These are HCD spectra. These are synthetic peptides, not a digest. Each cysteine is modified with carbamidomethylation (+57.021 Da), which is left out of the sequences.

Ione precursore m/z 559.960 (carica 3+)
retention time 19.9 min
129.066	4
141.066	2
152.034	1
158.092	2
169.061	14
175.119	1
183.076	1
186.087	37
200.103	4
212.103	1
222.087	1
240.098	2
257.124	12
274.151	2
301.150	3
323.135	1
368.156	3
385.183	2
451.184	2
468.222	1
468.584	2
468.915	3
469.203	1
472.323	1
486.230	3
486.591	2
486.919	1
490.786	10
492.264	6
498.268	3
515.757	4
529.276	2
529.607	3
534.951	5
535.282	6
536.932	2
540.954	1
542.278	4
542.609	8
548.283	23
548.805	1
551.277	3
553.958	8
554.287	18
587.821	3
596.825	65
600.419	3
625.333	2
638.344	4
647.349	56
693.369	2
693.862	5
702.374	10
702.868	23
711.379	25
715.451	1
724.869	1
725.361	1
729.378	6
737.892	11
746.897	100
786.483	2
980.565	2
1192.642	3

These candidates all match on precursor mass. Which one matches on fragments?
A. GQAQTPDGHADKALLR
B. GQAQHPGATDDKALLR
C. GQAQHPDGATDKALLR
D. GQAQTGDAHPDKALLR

Result: A, GQAQTPDGHADKALLR.

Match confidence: 99%
Peak labels:
- a2, 158.092
- b2-NH3, 169.061
- y1, 175.119
- b2, 186.087
- internal QA, 200.103
- b3-NH3, 240.098
- b3, 257.124
- internal AQT, 301.150
- b4-NH3, 368.156
- b4, 385.183
- b5-H2O, 468.222
- b5-NH3, 469.203
- y4, 472.323
- b5, 486.230
- y9 2+, 490.786
- y14 3+, 498.268
- y15 3+, 540.954
- prec-H2O 3+, 553.958
- prec-NH3 3+, 554.287
- y11-H2O 2+, 587.821
- y11 2+, 596.825
- y5, 600.419
- y12-H2O 2+, 638.344
- y12 2+, 647.349
- y13-H2O 2+, 702.374
- y13-NH3 2+, 702.868
- y13 2+, 711.379
- y6, 715.451
- y14-H2O 2+, 737.892
- y14 2+, 746.897
- y7, 786.483
- y9, 980.565
- y11, 1192.642